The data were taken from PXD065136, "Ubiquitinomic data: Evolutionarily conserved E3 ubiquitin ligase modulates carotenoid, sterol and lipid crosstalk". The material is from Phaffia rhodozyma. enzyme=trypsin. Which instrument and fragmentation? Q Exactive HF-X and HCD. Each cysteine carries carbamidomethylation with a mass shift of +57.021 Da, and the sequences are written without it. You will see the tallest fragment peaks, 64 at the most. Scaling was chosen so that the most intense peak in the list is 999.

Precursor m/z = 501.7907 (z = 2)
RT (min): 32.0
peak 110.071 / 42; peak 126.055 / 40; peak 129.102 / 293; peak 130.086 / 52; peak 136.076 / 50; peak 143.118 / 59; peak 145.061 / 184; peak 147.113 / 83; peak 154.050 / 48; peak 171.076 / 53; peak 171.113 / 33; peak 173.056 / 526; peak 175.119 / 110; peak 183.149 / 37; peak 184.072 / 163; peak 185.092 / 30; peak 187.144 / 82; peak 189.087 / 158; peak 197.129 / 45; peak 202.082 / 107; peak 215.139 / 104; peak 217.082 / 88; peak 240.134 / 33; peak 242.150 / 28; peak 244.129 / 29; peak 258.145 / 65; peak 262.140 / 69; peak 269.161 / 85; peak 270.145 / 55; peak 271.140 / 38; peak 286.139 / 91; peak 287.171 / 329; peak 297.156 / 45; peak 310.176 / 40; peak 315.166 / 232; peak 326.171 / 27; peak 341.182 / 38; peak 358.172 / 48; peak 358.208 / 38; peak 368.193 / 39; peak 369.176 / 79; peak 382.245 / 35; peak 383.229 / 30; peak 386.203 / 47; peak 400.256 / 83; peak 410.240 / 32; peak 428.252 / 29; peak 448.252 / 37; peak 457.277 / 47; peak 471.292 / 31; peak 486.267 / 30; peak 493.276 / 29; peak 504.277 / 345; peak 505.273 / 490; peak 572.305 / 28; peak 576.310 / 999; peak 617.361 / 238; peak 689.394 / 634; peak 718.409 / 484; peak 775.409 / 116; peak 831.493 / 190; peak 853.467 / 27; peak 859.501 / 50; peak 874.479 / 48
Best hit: KVAGLWSNK
Chance of being right: 0.90
Intensity explained: 8% | Backbone bonds with an ion: 3 of 8 | Taxon: Phaffia rhodozyma | Order taken from the database: A3-N8
Marked peaks:
ion	m/z
y1-H2O	129.102
y1-NH3	130.086
y1	147.113
y2-NH3	244.129
precursor-NH3^2	493.276
y7	775.409
y8	874.479